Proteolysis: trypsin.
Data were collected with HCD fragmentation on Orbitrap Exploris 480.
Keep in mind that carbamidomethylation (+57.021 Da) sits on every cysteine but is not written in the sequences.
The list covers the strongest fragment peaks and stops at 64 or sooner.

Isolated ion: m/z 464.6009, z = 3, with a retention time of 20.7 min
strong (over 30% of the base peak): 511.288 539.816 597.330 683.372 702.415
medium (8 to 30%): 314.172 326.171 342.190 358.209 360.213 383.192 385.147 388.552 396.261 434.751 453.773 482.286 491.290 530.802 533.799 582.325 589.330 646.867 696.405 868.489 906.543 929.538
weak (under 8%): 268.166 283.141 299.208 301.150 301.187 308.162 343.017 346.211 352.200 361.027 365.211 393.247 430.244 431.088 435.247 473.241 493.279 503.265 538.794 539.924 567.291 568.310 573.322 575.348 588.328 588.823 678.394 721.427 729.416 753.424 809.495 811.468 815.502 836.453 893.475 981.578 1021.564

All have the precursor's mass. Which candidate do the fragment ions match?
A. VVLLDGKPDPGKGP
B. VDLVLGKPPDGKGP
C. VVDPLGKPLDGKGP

Answer: C

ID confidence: near certain
Peak assignments: y_11(2+) (539.82), y_7 (683.37), PLDGK internal (511.29), y_12(2+) (597.33), y_9 (868.49), y_11(3+) (360.21), DPL internal (326.17), b_3 (314.17), y_10(2+) (491.29), y_10-H2O(2+) (482.29), PLGK internal (396.26), DPLG internal (383.19), y_4 (358.21), y_13(2+) (646.87), y_9(2+) (434.75), y_7(2+) (342.19), y_6-H2O (568.31), y_10 (981.58), y_8 (811.47), PLG internal (268.17), y_12-H2O(2+) (588.33), y_3 (301.19), y_12-NH3(2+) (588.82), y_5 (473.24), LGK internal (299.21), DGK internal (301.15), b_7-H2O(2+) (346.21)